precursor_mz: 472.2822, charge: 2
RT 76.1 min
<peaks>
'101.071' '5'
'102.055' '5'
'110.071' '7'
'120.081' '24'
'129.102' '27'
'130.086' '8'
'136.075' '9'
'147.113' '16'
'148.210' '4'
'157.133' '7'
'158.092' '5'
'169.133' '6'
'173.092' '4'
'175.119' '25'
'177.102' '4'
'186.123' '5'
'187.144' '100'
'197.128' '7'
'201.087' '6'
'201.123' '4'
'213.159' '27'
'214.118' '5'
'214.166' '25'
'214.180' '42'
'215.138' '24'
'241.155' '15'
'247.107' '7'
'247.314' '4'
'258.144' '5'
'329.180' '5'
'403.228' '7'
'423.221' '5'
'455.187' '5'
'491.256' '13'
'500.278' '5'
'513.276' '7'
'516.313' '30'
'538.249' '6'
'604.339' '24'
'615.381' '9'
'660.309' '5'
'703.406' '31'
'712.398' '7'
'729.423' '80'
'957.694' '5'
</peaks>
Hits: {"TINVLVER": "secure, 99%"}
Molecular formula: C41H74N12O13; Precursor mass error: +0.0 ppm; Matched intensity: 50%; Bond coverage: 5 of 7; Source protein: Small ribosomal subunit protein uS17 (rpsQ, B9L6M4); Residues: 18-25; Neutral mass: 942.550 Da; Order not shown by the fragments: T1-I2, V6-E7
Fragment ions: y1+ +R 175.119; y3+ +VE 403.228; y4+ +L 516.313; y5+ +V 615.381; y6+ +N 729.423; b2+ +TI 215.138; b3+ +N 329.180; y1-NH3+ 158.092; y6-NH3+ 712.398; b2-H2O+ 197.128; a2+ 187.144; internal NV-CO 186.123; internal VL 213.159; internal NV 214.118; E immonium 102.055

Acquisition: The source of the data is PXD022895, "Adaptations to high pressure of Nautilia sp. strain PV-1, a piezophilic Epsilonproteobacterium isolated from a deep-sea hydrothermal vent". Taxonomy: Nautilia sp. PV-1. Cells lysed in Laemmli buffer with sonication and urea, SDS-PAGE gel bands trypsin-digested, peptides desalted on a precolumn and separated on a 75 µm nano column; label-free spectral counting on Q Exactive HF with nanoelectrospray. Sample conditions: strain: PV-1; material: cells; genome: NZ_CP026530. Digestion protease: trypsin. Spectra from Q Exactive HF.